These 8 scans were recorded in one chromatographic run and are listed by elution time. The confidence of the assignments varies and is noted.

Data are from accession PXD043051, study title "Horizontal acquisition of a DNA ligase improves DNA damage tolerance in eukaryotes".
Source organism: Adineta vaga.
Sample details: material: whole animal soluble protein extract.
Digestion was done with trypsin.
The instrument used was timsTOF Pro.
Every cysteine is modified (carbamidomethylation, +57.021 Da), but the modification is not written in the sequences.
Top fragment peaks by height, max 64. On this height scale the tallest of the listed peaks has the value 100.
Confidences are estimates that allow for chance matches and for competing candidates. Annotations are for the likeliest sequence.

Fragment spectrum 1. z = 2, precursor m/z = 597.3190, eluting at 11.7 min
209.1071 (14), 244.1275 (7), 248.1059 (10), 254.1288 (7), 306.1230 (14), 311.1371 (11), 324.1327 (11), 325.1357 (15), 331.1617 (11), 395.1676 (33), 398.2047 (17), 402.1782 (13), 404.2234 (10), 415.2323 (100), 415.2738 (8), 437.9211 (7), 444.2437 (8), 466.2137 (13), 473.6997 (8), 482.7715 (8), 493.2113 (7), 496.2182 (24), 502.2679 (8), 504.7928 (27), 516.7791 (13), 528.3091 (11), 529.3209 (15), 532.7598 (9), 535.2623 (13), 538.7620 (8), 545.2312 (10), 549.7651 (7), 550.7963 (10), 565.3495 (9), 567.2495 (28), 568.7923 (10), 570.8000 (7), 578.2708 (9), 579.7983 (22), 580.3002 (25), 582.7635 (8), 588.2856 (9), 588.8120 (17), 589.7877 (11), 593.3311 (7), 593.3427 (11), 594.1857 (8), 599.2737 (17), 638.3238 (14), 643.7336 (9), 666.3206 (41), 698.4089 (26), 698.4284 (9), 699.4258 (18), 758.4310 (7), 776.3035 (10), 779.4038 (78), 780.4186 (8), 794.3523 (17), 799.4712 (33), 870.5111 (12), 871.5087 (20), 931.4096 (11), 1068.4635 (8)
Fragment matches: 415.2323 y4; 528.3091 y5; 698.4284 y7; 496.2182 b5; 567.2495 b6; 666.3206 b7; 779.4038 b8; 398.2047 y4-NH3; 638.3238 a7; 588.8120 precursor-NH3^2
Top candidate: SEHAAAVLPNGK
Probability correct: 0.90
Monoisotopic mass: 1192.6200 Da | Explained intensity: 34% | Bonds covered: 4 of 11 | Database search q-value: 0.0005 | Order taken from the database: S1-A5, P9-K12

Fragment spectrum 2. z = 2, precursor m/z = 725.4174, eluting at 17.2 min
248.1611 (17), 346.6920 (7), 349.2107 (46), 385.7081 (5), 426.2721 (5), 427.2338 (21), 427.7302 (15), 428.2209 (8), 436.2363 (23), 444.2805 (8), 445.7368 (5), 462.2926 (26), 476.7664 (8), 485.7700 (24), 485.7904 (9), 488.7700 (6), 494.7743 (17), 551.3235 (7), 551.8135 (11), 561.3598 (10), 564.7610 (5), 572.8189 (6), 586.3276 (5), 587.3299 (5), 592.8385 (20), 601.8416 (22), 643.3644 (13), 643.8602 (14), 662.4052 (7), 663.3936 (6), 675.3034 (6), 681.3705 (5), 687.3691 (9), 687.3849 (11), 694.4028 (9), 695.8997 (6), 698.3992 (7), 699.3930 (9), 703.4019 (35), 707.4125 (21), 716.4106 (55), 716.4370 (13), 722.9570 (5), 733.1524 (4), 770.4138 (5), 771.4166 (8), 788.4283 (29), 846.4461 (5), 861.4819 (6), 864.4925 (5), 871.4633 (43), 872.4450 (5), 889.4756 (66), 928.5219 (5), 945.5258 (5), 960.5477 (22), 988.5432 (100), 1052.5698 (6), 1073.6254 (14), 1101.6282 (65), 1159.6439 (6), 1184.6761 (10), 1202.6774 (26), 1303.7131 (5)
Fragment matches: 248.1611 y2; 349.2107 y3; 462.2926 y4; 561.3598 y5; 662.4052 y6; 864.4925 y8; 1052.5698 y10; 586.3276 b5; 687.3849 b6; 788.4283 b7; 889.4756 b8; 988.5432 b9; 494.7743 b9^2; 1101.6282 b10; 551.3235 b10^2; 1202.6774 b11; 601.8416 b11^2; 1303.7131 b12; 444.2805 y4-H2O; 770.4138 b7-H2O; 385.7081 b7-H2O^2; 871.4633 b8-H2O; 872.4450 b8-NH3; 436.2363 b8-H2O^2; 485.7700 b9-H2O^2; 1184.6761 b11-H2O; 592.8385 b11-H2O^2; 643.3644 b12-H2O^2; 643.8602 b12-NH3^2; 861.4819 a8; 960.5477 a9; 1073.6254 a10; 716.4106 precursor-H2O^2
Top candidate: RLQSTTTTVITTK
Probability correct: 0.99
Monoisotopic mass: 1448.8199 Da | Explained intensity: 73% | Bonds covered: 9 of 12 | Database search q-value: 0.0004 | Order taken from the database: R1-Q3, S4-T5

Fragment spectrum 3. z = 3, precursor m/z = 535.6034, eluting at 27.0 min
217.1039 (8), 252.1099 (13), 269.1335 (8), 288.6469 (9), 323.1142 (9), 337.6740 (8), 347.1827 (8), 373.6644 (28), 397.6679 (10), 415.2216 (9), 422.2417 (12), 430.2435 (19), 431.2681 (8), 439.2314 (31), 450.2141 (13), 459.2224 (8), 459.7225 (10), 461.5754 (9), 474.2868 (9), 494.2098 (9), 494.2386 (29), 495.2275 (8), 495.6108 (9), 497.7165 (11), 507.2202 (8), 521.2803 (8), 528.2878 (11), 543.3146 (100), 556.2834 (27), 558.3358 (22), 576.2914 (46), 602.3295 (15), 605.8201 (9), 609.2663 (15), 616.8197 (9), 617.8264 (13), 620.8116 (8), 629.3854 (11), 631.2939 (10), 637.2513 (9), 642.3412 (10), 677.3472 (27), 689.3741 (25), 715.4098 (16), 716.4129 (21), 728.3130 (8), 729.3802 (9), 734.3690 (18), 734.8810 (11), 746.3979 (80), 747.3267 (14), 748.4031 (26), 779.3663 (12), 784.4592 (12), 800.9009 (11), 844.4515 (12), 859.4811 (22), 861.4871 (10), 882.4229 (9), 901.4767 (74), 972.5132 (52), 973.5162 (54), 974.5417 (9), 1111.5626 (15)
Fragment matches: 439.2314 y3; 576.2914 y4; 288.6469 y4^2; 689.3741 y5; 746.3979 y6; 859.4811 y7; 430.2435 y7^2; 1111.5626 y9; 556.2834 y9^2; 620.8116 y10^2; 677.3472 y11^2; 734.3690 y12^2; 252.1099 b2; 494.2386 b4; 631.2939 b5; 373.6644 b6^2; 729.3802 y6-NH3; 347.1827 b3-H2O; 728.3130 b6-H2O
Top candidate: HNLEHDLGLHTYR
Probability correct: 0.50
Competing matches: HNIEHDLGLHTYR 0.50

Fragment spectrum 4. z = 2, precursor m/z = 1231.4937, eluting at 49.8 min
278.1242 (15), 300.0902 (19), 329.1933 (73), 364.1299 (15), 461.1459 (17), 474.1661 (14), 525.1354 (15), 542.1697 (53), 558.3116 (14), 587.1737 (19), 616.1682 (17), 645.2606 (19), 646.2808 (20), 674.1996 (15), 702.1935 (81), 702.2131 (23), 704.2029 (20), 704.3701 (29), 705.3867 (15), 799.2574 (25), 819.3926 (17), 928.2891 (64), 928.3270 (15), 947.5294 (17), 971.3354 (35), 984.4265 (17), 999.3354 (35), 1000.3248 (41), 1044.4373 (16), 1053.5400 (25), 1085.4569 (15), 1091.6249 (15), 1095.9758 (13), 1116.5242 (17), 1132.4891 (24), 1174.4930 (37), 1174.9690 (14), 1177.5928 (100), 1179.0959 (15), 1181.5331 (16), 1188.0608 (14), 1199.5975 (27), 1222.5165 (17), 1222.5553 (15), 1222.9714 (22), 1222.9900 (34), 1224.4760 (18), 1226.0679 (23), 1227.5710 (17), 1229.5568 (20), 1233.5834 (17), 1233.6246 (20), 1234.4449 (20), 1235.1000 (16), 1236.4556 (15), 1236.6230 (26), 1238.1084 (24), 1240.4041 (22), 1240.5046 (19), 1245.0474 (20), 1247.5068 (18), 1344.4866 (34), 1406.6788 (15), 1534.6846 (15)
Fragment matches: 329.1933 y3; 704.3701 y6; 819.3926 y7; 1534.6846 y14; 542.1697 b4; 702.1935 b5; 799.2574 b6; 928.2891 b7; 999.3354 b8; 1085.4569 y19-NH3^2; 674.1996 a5; 971.3354 a8; 1222.9714 precursor-NH3^2; 645.2606 int PQCGTT
Top candidate: DCHECPEAPQCGTTDFLDPGR
Probability correct: 0.90
Monoisotopic mass: 2460.9733 Da | Explained intensity: 32% | Bonds covered: 8 of 20 | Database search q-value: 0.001 | Order taken from the database: D1-E4, P9-T14, F16-D18, P19-R21

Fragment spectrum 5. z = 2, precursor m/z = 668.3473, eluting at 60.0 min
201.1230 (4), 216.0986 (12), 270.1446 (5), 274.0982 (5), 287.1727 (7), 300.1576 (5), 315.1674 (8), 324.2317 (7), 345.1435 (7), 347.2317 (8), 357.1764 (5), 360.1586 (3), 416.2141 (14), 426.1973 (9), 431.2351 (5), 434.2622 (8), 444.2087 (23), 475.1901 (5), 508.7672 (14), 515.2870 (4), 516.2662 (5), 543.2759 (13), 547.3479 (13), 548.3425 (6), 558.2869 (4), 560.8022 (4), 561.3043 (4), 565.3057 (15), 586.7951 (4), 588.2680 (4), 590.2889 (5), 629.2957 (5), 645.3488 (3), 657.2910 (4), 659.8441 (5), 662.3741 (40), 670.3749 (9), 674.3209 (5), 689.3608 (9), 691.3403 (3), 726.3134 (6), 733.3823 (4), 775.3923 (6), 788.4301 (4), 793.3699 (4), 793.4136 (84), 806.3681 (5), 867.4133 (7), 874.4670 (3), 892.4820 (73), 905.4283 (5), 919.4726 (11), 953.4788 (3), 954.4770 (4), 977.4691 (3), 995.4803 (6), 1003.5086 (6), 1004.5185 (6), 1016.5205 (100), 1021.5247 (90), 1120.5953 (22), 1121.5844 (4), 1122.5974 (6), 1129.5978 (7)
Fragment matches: 347.2317 y3; 434.2622 y4; 547.3479 y5; 662.3741 y6; 793.4136 y7; 892.4820 y8; 1021.5247 y9; 1120.5953 y10; 560.8022 y10^2; 216.0986 b3; 315.1674 b4; 444.2087 b5; 543.2759 b6; 674.3209 b7; 645.3488 y6-NH3; 874.4670 y8-H2O; 1003.5086 y9-H2O; 426.1973 b5-H2O; 287.1727 a4; 416.2141 a5; 515.2870 a6; 201.1230 int LS; 300.1576 int AVE; 357.1764 int GAVE; 360.1586 int EVM; 475.1901 int EVMD; 561.3043 y10^2 isotope; 1004.5185 y9-H2O isotope
Top candidate: SGAVEVMDLSSLK
Probability correct: 0.99
Monoisotopic mass: 1334.6752 Da | Explained intensity: 61% | Bonds covered: 8 of 12 | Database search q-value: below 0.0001 | Order taken from the database: S1-A3, S11-K13

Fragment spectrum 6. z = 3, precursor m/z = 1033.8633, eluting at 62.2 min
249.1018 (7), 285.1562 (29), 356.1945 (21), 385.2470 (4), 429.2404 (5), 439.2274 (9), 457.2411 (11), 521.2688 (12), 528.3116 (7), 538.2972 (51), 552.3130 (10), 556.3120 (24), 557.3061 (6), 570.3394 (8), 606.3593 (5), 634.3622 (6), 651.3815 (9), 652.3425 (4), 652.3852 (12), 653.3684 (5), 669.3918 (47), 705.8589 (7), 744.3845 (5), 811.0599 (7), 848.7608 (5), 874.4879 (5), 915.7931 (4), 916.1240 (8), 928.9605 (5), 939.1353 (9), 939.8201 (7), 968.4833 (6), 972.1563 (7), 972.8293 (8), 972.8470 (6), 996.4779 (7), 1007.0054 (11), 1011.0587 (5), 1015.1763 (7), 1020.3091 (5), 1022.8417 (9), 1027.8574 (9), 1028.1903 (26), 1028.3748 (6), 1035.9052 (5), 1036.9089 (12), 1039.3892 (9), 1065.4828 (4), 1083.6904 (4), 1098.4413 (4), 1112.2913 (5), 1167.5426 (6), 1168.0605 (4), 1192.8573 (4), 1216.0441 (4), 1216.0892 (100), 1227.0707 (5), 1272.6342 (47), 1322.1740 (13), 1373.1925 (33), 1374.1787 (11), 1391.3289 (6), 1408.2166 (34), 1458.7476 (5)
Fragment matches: 705.8589 y13^2; 996.4779 y18^2; 1167.5426 y21^2; 1216.0892 y22^2; 1272.6342 y23^2; 1322.1740 y24^2; 1408.2166 y26^2; 285.1562 b3; 356.1945 b4; 457.2411 b5; 556.3120 b6; 669.3918 b7; 557.3061 y5-NH3; 439.2274 b5-H2O; 538.2972 b6-H2O; 651.3815 b7-H2O; 928.9605 b18-H2O^2; 528.3116 a6; 1027.8574 precursor-H2O^3; 1028.1903 precursor-NH3^3; 385.2470 int ATVL
Top candidate: NAVATVLPNIDHPEAFGQHTNAEVASQIR
Probability correct: 0.90
Monoisotopic mass: 3098.5534 Da | Explained intensity: 61% | Bonds covered: 8 of 28 | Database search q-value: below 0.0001 | Order taken from the database: N1-V3, N9-D11, H12-F16, G17-R29

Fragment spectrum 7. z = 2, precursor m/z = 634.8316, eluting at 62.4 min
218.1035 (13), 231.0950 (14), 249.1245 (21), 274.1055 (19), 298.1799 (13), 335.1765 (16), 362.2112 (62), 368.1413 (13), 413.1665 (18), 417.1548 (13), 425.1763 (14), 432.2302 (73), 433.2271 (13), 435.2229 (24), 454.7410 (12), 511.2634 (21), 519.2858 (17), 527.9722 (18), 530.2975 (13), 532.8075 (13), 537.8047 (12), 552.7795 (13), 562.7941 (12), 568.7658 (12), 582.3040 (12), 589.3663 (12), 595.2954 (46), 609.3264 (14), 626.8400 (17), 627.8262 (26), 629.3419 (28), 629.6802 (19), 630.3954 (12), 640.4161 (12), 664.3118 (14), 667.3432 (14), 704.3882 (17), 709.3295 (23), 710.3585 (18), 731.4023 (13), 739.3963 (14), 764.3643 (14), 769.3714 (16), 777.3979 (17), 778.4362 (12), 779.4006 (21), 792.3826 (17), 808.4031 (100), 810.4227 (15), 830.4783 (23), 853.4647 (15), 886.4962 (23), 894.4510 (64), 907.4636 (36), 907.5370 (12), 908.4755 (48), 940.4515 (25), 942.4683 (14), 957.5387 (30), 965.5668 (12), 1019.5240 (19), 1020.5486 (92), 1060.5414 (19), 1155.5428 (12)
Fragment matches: 335.1765 y3; 432.2302 y4; 595.2954 y5; 709.3295 y6; 808.4031 y7; 907.4636 y8; 1020.5486 y9; 249.1245 b2; 362.2112 b3
Top candidate: TFLVVNYPMGK
Probability correct: 0.90
Monoisotopic mass: 1267.6635 Da | Explained intensity: 33% | Bonds covered: 7 of 10 | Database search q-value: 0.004 | Order taken from the database: T1-F2, M9-K11

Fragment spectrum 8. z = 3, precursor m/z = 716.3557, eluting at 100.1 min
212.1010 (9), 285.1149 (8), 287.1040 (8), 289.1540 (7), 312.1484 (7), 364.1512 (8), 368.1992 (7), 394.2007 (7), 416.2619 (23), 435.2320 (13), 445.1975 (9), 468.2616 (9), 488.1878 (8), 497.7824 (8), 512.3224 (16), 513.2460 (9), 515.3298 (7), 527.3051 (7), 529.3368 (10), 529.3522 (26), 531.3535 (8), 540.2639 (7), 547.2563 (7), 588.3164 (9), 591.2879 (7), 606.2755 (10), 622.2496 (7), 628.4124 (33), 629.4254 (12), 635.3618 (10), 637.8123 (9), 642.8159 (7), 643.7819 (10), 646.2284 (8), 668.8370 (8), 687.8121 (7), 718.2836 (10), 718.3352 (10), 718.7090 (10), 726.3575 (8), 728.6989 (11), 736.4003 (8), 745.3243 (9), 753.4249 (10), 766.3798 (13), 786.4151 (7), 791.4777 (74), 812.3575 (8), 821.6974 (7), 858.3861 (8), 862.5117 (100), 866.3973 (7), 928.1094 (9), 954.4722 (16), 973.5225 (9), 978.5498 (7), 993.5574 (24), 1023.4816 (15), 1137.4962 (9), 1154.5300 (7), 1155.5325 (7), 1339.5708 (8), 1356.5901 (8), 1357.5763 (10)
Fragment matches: 416.2619 y3; 529.3522 y4; 628.4124 y5; 791.4777 y6; 862.5117 y7; 993.5574 y8; 1023.4816 b9; 1154.5300 b10; 1356.5901 b12; 512.3224 y4-NH3; 858.3861 b8-H2O; 1137.4962 b10-NH3; 1339.5708 b12-NH3; 364.1512 int TFD; 1155.5325 b10 isotope
Top candidate: NGVLTFDEFMMAYVLLQR
Probability correct: 0.90
Monoisotopic mass: 2146.0591 Da | Explained intensity: 46% | Bonds covered: 7 of 17 | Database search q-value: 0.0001 | Order taken from the database: N1-F9, L16-R18